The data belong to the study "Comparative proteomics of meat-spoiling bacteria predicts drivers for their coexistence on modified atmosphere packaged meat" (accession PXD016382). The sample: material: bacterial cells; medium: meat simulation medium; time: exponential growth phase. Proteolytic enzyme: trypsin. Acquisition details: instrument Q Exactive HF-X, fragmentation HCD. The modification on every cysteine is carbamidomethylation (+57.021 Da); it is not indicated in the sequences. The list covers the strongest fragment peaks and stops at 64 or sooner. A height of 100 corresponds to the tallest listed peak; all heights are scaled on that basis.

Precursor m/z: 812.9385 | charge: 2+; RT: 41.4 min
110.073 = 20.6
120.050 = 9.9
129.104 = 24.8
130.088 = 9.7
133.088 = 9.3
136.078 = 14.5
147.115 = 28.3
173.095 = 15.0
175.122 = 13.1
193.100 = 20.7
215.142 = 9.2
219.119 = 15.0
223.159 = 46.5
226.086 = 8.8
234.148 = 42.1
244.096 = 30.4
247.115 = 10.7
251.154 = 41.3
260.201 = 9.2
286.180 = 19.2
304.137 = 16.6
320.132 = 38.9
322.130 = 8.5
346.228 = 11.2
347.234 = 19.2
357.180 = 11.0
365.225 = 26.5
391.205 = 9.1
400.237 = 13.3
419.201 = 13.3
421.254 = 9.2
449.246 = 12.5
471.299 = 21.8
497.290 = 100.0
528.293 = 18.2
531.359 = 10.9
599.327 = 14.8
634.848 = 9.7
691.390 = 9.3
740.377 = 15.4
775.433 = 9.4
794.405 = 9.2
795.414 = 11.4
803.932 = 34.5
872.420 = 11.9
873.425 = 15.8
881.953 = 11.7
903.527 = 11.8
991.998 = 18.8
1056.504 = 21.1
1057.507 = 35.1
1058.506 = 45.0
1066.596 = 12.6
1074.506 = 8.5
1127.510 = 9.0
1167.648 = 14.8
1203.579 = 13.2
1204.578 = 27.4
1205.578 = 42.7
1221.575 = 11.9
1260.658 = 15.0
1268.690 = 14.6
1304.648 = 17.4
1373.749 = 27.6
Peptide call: ENLTTYKEDALLSK 99%
Formula: C71H117N17O26
Theoretical neutral mass: 1623.8356 Da
Precursor mass error: +16.5 ppm
Matched intensity: 26%
Backbone bonds with an ion: 10 of 13
From protein: DNA polymerase I (polA, A0A1D2LXK9)
Organism: Brochothrix thermosphacta
Measured neutral mass: 1623.862 Da
Order taken from the database: E1-N2, E8-D9, A10-L11
Labelled peaks: 147.12 [y1], 234.15 [y2], 347.23 [y3], 531.36 [y5], 775.43 [y7], 903.53 [y8], 1066.60 [y9], 1167.65 [y10], 1268.69 [y11], 634.85 [y11^2], 691.39 [y12^2], 244.10 [b2], 357.18 [b3], 129.10 [y1-H2O], 130.09 [y1-NH3], 226.09 [b2-H2O], 803.93 [p-H2O^2], 136.08 [imm(Y)]
Probable co-eluting peptide: TAM(ox)VFGQMNEPPGAR (2+, m/z 811.39): 173.10 [b2], 175.12 [y1], 320.13 [b3], 400.24 [y4], 419.20 [b4], 497.29 [y5], 740.38 [y7], 1056.50 [y10], 1203.58 [y11]